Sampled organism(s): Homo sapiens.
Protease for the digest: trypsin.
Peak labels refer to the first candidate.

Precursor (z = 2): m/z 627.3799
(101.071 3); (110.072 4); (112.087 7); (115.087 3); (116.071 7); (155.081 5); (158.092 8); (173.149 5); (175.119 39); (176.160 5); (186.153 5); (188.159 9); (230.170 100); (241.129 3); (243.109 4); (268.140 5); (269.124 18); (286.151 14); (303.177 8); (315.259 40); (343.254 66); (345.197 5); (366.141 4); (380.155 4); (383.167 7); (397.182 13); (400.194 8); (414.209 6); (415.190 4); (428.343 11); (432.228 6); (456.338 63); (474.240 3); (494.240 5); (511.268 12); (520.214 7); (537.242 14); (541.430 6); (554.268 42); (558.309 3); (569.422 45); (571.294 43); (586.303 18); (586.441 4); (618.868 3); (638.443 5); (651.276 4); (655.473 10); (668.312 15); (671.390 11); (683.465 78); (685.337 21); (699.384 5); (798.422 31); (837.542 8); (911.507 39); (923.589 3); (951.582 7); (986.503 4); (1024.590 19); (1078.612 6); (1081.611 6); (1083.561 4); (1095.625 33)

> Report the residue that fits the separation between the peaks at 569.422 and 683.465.
A difference of 114.043 is observed; it matches asparagine (N), residue mass 114.043.

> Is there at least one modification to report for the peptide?
Yes, a TMT 6/10/11-plex tag on the N-terminus.

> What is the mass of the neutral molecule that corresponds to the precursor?
The m/z less the proton mass (1.00728), all multiplied by 2, is 1252.745 Da.

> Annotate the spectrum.
mz,ion
175.119,y1
303.177,y2
474.240,y4
571.294,y5
286.151,y5²⁺
685.337,y6
798.422,y7
911.507,y8
343.254,b1
456.338,b2
569.422,b3
683.465,b4
837.542,b6
951.582,b7
158.092,y1-NH3
400.194,y3-NH3
554.268,y5-NH3
668.312,y6-NH3
315.259,a1
428.343,a2
541.430,a3
655.473,a4
923.589,a7
618.868,precursor-NH3²⁺
155.081,int(PG)
243.109,int(NQ)
269.124,int(NPG)
383.167,int(NPGN)
397.182,int(PGNQ)
101.071,immonium Q
112.087,immonium R-NH3
230.170,cleaved tag

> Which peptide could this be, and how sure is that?
[+229.1629]-LLLNPGNQR
Confidence in the match: 99%

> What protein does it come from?
Tyrosine-protein kinase Yes (YES1, P07947), residues 171 to 179.

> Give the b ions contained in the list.
b1, b2, b3, b4, b6 and b7.

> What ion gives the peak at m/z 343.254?
For m/z 343.254, the assignment is b1: the first residue (L), charge 1+.